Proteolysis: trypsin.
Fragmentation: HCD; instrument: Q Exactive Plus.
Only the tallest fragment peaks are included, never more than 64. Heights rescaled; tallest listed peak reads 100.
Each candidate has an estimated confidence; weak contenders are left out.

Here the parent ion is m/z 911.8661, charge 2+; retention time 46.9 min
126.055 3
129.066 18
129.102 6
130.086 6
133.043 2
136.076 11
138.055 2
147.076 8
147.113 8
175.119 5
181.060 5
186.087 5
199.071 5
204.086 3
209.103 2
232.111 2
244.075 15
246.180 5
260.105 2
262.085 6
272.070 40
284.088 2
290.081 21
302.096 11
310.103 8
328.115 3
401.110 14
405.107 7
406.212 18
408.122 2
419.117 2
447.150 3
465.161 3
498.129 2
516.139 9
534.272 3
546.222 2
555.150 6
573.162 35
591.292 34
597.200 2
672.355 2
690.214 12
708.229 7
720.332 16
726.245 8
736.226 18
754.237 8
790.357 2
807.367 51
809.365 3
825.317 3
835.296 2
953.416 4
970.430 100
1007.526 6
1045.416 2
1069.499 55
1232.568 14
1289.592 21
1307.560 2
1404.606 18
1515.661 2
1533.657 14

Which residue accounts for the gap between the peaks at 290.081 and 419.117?
Taking the difference yields 129.036, in agreement with glutamate (E), residue mass 129.043.

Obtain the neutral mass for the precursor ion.
Multiplying (m/z − 1.00728) by 2 gives a neutral mass of 1821.718 Da.

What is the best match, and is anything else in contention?
EC[Carbamidomethyl]EDGYVYSEGQC[Carbamidomethyl]VK [99%]

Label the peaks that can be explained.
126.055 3 ?
129.066 18 ?
129.102 6 y1-H2O+
130.086 6 y1-NH3+
133.043 2 C(cam) immonium
136.076 11 Y immonium
138.055 2 ?
147.076 8 ?
147.113 8 y1+
175.119 5 ?
181.060 5 ?
186.087 5 internal GQ
199.071 5 ?
204.086 3 ?
209.103 2 ?
232.111 2 internal C[Carbamidomethyl]V-CO
244.075 15 ?
246.180 5 y2+
260.105 2 internal C[Carbamidomethyl]V
262.085 6 a2+
272.070 40 b2-H2O+
284.088 2 internal EDG-H2O
290.081 21 b2+
302.096 11 internal EDG
310.103 8 ?
328.115 3 ?
401.110 14 b3-H2O+
405.107 7 internal C[Carbamidomethyl]ED
406.212 18 y3+
408.122 2 ?
419.117 2 b3+
447.150 3 ?
465.161 3 internal EDGY
498.129 2 ?
516.139 9 b4-H2O+
534.272 3 y4+
546.222 2 ?
555.150 6 ?
573.162 35 b5-H2O+
591.292 34 y5+
597.200 2 ?
672.355 2 ?
690.214 12 ?
708.229 7 ?
720.332 16 y6+
726.245 8 a6+
736.226 18 b6-H2O+
754.237 8 b6+
790.357 2 ?
807.367 51 y7+
809.365 3 ?
825.317 3 ?
835.296 2 b7-H2O+
953.416 4 y8-NH3+
970.430 100 y8+
1007.526 6 ?
1045.416 2 ?
1069.499 55 y9+
1232.568 14 y10+
1289.592 21 y11+
1307.560 2 ?
1404.606 18 y12+
1515.661 2 y13-H2O+
1533.657 14 y13+

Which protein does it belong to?
Tenascin-like protein (GL50803_0095162, A8BZA2, Giardia intestinalis), residues 249 to 263.

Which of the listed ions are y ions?
y1, y2, y3, y4, y5, y6, y7, y8, y9, y10, y11, y12 and y13.

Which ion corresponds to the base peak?
For m/z 970.430, the assignment is y8+: the last 8 residues (YSEGQCVK), charge 1+.